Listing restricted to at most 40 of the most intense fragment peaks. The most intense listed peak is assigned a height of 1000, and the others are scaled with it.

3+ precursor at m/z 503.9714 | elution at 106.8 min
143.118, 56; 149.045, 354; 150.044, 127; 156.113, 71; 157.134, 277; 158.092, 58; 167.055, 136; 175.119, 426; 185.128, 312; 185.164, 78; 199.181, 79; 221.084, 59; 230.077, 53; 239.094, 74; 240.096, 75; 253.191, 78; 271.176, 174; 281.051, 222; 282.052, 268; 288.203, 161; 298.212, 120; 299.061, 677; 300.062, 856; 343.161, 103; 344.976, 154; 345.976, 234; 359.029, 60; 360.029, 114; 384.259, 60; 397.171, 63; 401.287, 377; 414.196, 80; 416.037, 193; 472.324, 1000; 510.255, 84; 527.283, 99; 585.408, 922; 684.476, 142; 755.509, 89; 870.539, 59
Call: IALDNLDAVIALIR
Certainty: very strong, 99%
Other contenders: n/a
Formula: C68H120N18O20 | Monoisotopic mass: 1508.8926 Da | Share of listed intensity explained: 53% | Bonds covered: 11 of 13 | Organism: Priestia megaterium | Precursor neutral mass: 1508.892 Da
Marked peaks: 157.134 -> a2; 158.092 -> y1-NH3; 175.119 -> y1; 185.128 -> b2; 230.077 -> int DN; 271.176 -> y2-NH3; 288.203 -> y2; 298.212 -> b3; 343.161 -> int LDN; 384.259 -> y3-NH3; 401.287 -> y3; 414.196 -> int ALDN; 472.324 -> y4; 510.255 -> b5-NH3; 527.283 -> b5; 585.408 -> y5; 684.476 -> y6; 755.509 -> y7; 870.539 -> y8

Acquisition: Sample source (organism): Priestia megaterium NBRC 15308 = ATCC 14581. Conditions of this sample: strain: NBRC 15308 (ATCC 14581). enzyme=trypsin. The mass spectrometer was Q Exactive.